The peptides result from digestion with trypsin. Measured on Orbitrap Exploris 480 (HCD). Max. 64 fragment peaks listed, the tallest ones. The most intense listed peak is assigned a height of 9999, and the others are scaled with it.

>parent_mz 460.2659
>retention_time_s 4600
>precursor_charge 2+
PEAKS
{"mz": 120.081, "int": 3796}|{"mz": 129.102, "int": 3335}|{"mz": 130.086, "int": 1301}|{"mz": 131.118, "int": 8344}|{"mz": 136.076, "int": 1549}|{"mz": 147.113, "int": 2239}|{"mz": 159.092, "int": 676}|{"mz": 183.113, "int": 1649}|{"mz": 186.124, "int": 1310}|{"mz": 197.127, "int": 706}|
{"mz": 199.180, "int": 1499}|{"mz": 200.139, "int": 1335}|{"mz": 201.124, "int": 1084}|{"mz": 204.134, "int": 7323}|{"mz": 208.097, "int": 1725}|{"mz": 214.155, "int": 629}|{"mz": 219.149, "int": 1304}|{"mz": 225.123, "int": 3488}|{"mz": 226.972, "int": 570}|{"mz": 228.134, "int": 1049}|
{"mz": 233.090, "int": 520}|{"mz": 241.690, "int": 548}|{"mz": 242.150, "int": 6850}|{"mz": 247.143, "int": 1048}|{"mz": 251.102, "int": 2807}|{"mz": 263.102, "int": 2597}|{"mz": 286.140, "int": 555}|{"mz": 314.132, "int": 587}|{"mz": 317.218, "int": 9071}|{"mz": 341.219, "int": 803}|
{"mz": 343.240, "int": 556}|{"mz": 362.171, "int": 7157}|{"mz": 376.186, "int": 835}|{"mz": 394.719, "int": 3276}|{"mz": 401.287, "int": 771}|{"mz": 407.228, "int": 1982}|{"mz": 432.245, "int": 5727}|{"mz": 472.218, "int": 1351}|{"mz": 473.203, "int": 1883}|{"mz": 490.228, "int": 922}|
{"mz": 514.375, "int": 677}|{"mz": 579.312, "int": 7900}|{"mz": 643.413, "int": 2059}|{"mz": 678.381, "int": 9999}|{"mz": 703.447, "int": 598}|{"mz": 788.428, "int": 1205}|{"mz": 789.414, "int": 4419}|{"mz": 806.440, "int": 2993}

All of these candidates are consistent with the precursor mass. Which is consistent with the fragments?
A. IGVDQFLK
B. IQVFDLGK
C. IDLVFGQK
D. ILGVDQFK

Option B. Matched b and y ions: 2 for A, 9 for B, 2 for C and 2 for D.

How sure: 99%
Assignments:
678.38,y6
317.22,y3
579.31,y5
204.13,y2
362.17,VFD internal
242.15,b2
432.25,y4
789.41,y7-NH3
120.08,immonium F
225.12,b2-NH3
129.10,y1-H2O
394.72,y7-H2O(2+)
806.44,y7
263.10,FD internal
147.11,y1
200.14,QV-CO internal
186.12,y2-H2O
219.15,VF-CO internal
130.09,y1-NH3
788.43,y7-H2O
228.13,QV internal
247.14,VF internal
490.23,QVFD internal
376.19,FDL internal
341.22,b3
214.16,a2
286.14,DLG internal